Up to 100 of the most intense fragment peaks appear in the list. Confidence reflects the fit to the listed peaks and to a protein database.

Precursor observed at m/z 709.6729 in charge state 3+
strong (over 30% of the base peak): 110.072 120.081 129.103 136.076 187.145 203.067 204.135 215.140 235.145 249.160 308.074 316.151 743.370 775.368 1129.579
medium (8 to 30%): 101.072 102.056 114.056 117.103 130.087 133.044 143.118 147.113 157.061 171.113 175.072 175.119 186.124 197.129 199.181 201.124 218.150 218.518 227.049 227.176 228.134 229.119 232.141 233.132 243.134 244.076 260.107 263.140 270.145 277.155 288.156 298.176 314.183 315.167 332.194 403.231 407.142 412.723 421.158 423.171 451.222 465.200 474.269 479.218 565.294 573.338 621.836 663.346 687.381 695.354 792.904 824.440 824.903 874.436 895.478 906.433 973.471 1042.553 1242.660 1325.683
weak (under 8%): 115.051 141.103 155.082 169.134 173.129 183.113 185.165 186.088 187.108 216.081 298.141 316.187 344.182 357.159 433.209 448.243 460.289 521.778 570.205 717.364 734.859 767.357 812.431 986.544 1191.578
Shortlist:
1. SDIYVC[Carbamidomethyl]M[Oxidation]ISFAHNVAAQGK - near certain, 99%
Modifications: carbamidomethylation on C6 and oxidation on M7
Elemental formula: C92H143N25O29S2
Calculated monoisotopic mass: 2125.9925 Da
Mass error: +2.1 ppm
Matched intensity: 71%
Bond coverage: 17 of 18
Species: Homo sapiens
Measured neutral mass: 2125.997 Da
Order taken from the database: S1-D2
Labelled peaks: y1 (147.11); y2 (204.14); y3 (332.19); y4 (403.23); y5 (474.27); y6 (573.34); y7 (687.38); y8 (824.44); y8++ (412.72); y9 (895.48); y9++ (448.24); y10 (1042.55); y10++ (521.78); y11 (1129.58); y11++ (565.29); y12 (1242.66); y12++ (621.84); y13++ (695.35); y14++ (775.37); y15++ (824.90); y16++ (906.43); b2 (203.07); b3 (316.15); b4 (479.22); y1-H2O (129.10); y1-NH3 (130.09); y2-H2O (186.12); y2-NH3 (187.11); y3-H2O (314.18); y3-NH3 (315.17); y14-CH4SO++ (743.37); y15-CH4SO++ (792.90); y16-CH4SO++ (874.44); b3-H2O (298.14); a2 (175.07); a3 (288.16); a4 (451.22); int VA-CO (143.12); int VA (171.11); int IS-CO (173.13); int IS-H2O (183.11); int QG (186.09); int IS (201.12); int DI (229.12); int YV-CO (235.15); int IY-CO (249.16); int VC[Carbamidomethyl] (260.11); int YV (263.14); int IY (277.16); int C[Carbamidomethyl]M[Oxidation] (308.07); int VC[Carbamidomethyl]M[Oxidation] (407.14); int C[Carbamidomethyl]M[Oxidation]I (421.16); int YVC[Carbamidomethyl] (423.17); int YVC[Carbamidomethyl]M[Oxidation] (570.21); immonium Q (101.07); immonium H (110.07); immonium F (120.08); immonium C(cam) (133.04); immonium Y (136.08)

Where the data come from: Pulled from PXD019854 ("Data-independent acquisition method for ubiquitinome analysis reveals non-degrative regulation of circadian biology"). Sample species: Homo sapiens. Recorded for this sample: strain: U2OS; material: cells; treatment: MG132 (proteasome inhibitor); dose: 10 µM; time: 4 h; medium: DMEM with 10% fetal bovine serum; extract: diGly (K-ε-GG) antibody enrichment; fraction: pool P1. Protein digestion was performed with trypsin. The fragmentation method was HCD, and the measurements were made on Q Exactive.